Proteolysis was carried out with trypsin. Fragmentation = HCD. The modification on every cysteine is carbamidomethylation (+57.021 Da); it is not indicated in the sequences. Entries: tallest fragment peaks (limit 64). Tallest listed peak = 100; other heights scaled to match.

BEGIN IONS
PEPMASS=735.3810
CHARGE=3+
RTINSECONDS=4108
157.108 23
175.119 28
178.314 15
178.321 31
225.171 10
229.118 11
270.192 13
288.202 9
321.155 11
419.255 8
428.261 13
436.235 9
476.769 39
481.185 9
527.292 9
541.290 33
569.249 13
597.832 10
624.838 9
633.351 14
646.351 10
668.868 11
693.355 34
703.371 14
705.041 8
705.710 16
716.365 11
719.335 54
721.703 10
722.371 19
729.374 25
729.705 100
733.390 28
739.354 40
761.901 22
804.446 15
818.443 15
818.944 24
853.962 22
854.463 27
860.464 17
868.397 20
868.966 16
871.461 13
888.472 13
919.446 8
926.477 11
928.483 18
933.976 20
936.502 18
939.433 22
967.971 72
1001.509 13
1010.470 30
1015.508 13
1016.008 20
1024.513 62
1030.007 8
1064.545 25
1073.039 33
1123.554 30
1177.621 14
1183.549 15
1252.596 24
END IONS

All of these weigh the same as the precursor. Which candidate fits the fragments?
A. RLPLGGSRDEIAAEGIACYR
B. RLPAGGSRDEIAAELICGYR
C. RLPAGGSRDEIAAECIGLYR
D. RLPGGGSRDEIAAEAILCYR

Answer A: RLPLGGSRDEIAAEGIACYR.

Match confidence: 0.99
Fragment ions: y1 175.119, y4 569.249, y6 739.354, y7 868.397, y8 939.433, y9 1010.470, y10 1123.554, y11 1252.596, y17 2+ 919.446, y18 2+ 967.971, y19 2+ 1024.513, b2 270.192, b8 2+ 419.255, b9 2+ 476.769, b10 2+ 541.290, b11 2+ 597.832, b12 2+ 633.351, b13 2+ 668.868, b14 2+ 733.390, b15 2+ 761.901, b16 2+ 818.443, b17 2+ 853.962, b18 2+ 933.976, b19 2+ 1015.508, y1-H2O 157.108, y2-NH3 321.155, y3-NH3 481.185, y19-NH3 2+ 1016.008, b10-NH3 1064.545, b11-NH3 1177.621, b12-NH3 2+ 624.838, parent-H2O 3+ 729.374, parent-NH3 3+ 729.705, b16 2+ iso1 818.944, b17 2+ iso1 854.463